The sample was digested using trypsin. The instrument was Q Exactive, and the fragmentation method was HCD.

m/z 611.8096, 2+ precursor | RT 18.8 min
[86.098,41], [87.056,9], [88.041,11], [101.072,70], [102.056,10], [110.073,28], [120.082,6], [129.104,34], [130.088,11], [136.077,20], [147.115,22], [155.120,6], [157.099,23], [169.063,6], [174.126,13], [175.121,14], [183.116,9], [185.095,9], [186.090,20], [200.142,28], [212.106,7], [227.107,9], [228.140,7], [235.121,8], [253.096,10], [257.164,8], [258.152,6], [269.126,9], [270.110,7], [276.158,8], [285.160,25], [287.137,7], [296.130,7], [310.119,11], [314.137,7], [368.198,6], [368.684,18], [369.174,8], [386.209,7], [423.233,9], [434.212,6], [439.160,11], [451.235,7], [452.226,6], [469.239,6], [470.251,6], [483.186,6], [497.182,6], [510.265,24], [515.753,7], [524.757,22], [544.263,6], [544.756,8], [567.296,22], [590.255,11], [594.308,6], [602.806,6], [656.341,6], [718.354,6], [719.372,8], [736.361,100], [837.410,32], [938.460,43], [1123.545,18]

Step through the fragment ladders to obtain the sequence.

The 2+ precursor at m/z 611.8096 corresponds to a neutral mass of 1221.605 Da.

y series, C-terminal end first, starting from the mass of water plus a proton (19.018):
y1 147.115: +128.097 = K
y2 276.158: +129.043 = E
y3 423.233: +147.075 = F
y4 510.265: +87.032 = S
y6 736.361: +226.096 = tentatively E + P, order unknown
y7 837.410: +101.049 = T
y8 938.460: +101.050 = T
y10 1123.545: +185.085 = tentatively A + N, or G + Q, order unknown
Last y ion to whole peptide (MH+): 99.07 = V

Beginning at a proton (1.007), read the b ions from the N-terminus:
b 157.099: +156.092 = tentatively R, or G + V, order unknown
b 285.160: +128.061 = Q
b 386.209: +101.049 = T

Across the two ladders, b 157.099 to the complement of y 1123.545: 57.02 = G

The steps fix VGQTT[gap 226.096]SFEK, where a mass stands for residues that they leave open.

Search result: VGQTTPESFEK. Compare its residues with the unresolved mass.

226.096 = PE (calculated 226.095)
Peptide mass: 1221.588 Da (calculated).

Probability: 99%
Peak identities:
- 101.072: immonium Q
- 102.056: immonium E
- 120.082: immonium F
- 129.104: a2
- 130.088: y1-17
- 147.115: y1
- 157.099: b2
- 186.090: GQ internal
- 227.107: PE internal
- 257.164: a3
- 258.152: y2-18
- 269.126: GQT-18 internal
- 276.158: y2
- 285.160: b3
- 287.137: GQT internal
- 296.130: PES-18 internal
- 314.137: PES internal
- 368.198: b4-18
- 368.684: y6^2+
- 386.209: b4
- 423.233: y3
- 510.265: y4
- 524.757: y9-18^2+
- 590.255: PESFE internal
- 602.806: parent-18^2+
- 718.354: y6-18
- 736.361: y6
- 837.410: y7
- 938.460: y8
- 1123.545: y10